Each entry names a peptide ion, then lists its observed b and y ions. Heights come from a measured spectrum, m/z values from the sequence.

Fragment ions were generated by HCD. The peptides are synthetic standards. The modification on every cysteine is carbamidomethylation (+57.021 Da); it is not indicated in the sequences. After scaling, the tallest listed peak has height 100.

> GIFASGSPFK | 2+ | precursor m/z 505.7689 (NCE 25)
147.11 / 4 [y1]
171.11 / 49 [b2]
294.18 / 2 [y2]
318.18 / 47 [b3]
389.22 / 13 [b4]
391.23 / 15 [y3]
420.72 / 73 [y8^2+]
476.25 / 5 [b5]
477.26 / 2 [y9^2+]
478.27 / 6 [y4]
535.29 / 28 [y5]
622.32 / 100 [y6]
693.36 / 76 [y7]
840.43 / 91 [y8]

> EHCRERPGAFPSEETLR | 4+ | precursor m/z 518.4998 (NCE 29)
175.12 / 9 [y1]
288.20 / 6 [y2]
389.25 / 17 [y3]
414.19 / 3 [b10^3+]
416.21 / 12 [y7^2+]
547.25 / 24 [b9^2+]
602.30 / 2 [y11^2+]
620.79 / 100 [b10^2+]
647.34 / 22 [y5]
669.31 / 1 [b11^2+]
712.83 / 16 [b12^2+]
734.37 / 19 [y6]
777.35 / 14 [b13^2+]
831.42 / 4 [y7]
841.87 / 2 [b14^2+]

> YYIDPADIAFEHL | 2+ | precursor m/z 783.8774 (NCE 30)
132.10 / 1 [y1]
269.16 / 23 [y2]
327.13 / 100 [b2]
398.20 / 10 [y3]
440.22 / 5 [b3]
506.76 / 24 [y9^2+]
545.27 / 16 [y4]
555.24 / 12 [b4]
564.27 / 3 [y10^2+]
616.31 / 21 [y5]
729.39 / 12 [y6]
844.42 / 10 [y7]
915.46 / 7 [y8]
1012.51 / 67 [y9]
1127.54 / 35 [y10]
1240.62 / 23 [y11]
1403.68 / 2 [y12]

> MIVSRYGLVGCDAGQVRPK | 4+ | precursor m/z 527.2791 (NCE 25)
147.11 / 1 [y1]
245.13 / 11 [b2]
378.23 / 4 [y7^2+]
400.27 / 1 [y3]
435.74 / 1 [y8^2+]
499.34 / 3 [y4]
544.27 / 7 [y10^2+]
588.31 / 12 [y16^3+]
593.80 / 3 [y11^2+]
621.33 / 93 [y17^3+]
621.65 / 100 [b17^3+]
650.35 / 2 [y12^2+]
659.02 / 24 [y18^3+]
684.42 / 4 [y6]
755.45 / 2 [y7]
870.48 / 1 [y8]
920.50 / 2 [b8]

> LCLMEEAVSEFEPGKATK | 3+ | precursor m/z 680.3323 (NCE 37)
147.11 / 5 [y1]
248.16 / 6 [y2]
274.12 / 51 [b2]
301.19 / 7 [y6^2+]
319.20 / 11 [y3]
387.21 / 13 [b3]
447.29 / 5 [y4]
504.31 / 6 [y5]
518.25 / 2 [b4]
547.28 / 3 [y10^2+]
601.37 / 100 [y6]
647.29 / 3 [b5]
696.85 / 1 [y13^2+]
730.41 / 8 [y7]
776.33 / 4 [b6]
847.37 / 5 [b7]
877.48 / 14 [y8]
1006.52 / 6 [y9]
1093.55 / 26 [y10]
1192.62 / 7 [y11]
1263.66 / 4 [y12]
1392.70 / 2 [y13]
1521.74 / 2 [y14]

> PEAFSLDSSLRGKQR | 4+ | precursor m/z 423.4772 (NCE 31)
175.12 / 5 [y1]
227.10 / 10 [b2]
298.14 / 17 [b3]
311.19 / 3 [y8^3+]
349.53 / 2 [y9^3+]
379.24 / 5 [y6^2+]
422.76 / 16 [y7^2+]
445.21 / 6 [b4]
466.28 / 65 [y8^2+]
488.29 / 3 [y4]
506.26 / 2 [b14^3+]
523.79 / 100 [y9^2+]
532.24 / 13 [b5]
580.33 / 8 [y10^2+]
623.85 / 2 [y11^2+]

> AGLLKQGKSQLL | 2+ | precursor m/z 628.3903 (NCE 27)
129.07 / 4 [b2]
132.10 / 14 [y1]
242.15 / 100 [b3]
245.19 / 26 [y2]
355.23 / 42 [b4]
442.27 / 15 [b9^2+]
451.28 / 19 [y8^2+]
460.28 / 8 [y4]
483.33 / 11 [b5]
506.30 / 38 [b10^2+]
507.82 / 21 [y9^2+]
562.84 / 81 [b11^2+]
592.87 / 10 [y11^2+]
611.39 / 28 [b6]
645.39 / 32 [y6]
668.41 / 7 [b7]
773.45 / 32 [y7]
796.50 / 23 [b8]
883.54 / 30 [b9]
901.55 / 49 [y8]
1011.59 / 21 [b10]
1014.63 / 17 [y9]

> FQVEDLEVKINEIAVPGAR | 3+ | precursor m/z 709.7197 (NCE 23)
200.62 / 2 [y4^2+]
276.13 / 66 [b2]
375.20 / 17 [b3]
400.23 / 28 [y4]
463.76 / 1 [y9^2+]
499.30 / 10 [y5]
504.25 / 6 [b4]
520.30 / 1 [y10^2+]
570.34 / 27 [y6]
584.35 / 10 [y11^2+]
619.27 / 4 [b5]
633.88 / 8 [y12^2+]
658.35 / 3 [b11^2+]
683.42 / 11 [y7]
698.40 / 16 [y13^2+]
722.87 / 9 [b12^2+]
732.36 / 4 [b6]
754.94 / 11 [y14^2+]
779.41 / 5 [b13^2+]
812.46 / 27 [y8]
814.93 / 6 [b14^2+]
861.40 / 3 [b7]
864.46 / 3 [b15^2+]
876.98 / 46 [y16^2+]
926.51 / 100 [y9]
960.47 / 5 [b8]
990.54 / 2 [y18^2+]
1039.59 / 3 [y10]
1167.68 / 1 [y11]
1201.65 / 2 [b10]
1444.73 / 1 [b12]

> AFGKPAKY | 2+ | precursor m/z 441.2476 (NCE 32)
182.08 / 53 [y1]
219.11 / 18 [b2]
276.13 / 3 [b3]
303.68 / 2 [y5^2+]
310.18 / 33 [y2]
332.19 / 5 [y6^2+]
381.21 / 8 [y3]
404.23 / 3 [b4]
405.73 / 26 [y7^2+]
478.27 / 100 [y4]
501.28 / 9 [b5]
572.32 / 4 [b6]
606.36 / 5 [y5]
663.38 / 67 [y6]
700.41 / 4 [b7]
810.45 / 13 [y7]

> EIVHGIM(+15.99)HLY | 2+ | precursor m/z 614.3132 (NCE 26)
182.08 / 10 [y1]
243.13 / 26 [b2]
295.17 / 25 [y2]
342.20 / 5 [b3]
432.22 / 11 [y3]
443.72 / 39 [y7^2+]
467.23 / 78 [b8^2+]
479.26 / 22 [b4]
493.25 / 37 [y8^2+]
523.78 / 100 [b9^2+]
536.28 / 5 [b5]
549.79 / 5 [y9^2+]
579.26 / 6 [y4]
649.37 / 5 [b6]
692.34 / 4 [y5]
749.37 / 31 [y6]
796.40 / 16 [b7]
886.42 / 28 [y7]
933.46 / 32 [b8]
985.49 / 10 [y8]
1046.55 / 2 [b9]

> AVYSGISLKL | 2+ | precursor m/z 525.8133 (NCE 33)
132.10 / 3 [y1]
171.11 / 44 [b2]
260.20 / 33 [y2]
334.18 / 6 [b3]
373.28 / 10 [y3]
421.21 / 6 [b4]
440.76 / 5 [y8^2+]
460.31 / 27 [y4]
478.23 / 1 [b5]
573.40 / 6 [y5]
591.31 / 2 [b6]
630.42 / 35 [y6]
717.45 / 59 [y7]
880.51 / 100 [y8]
979.58 / 3 [y9]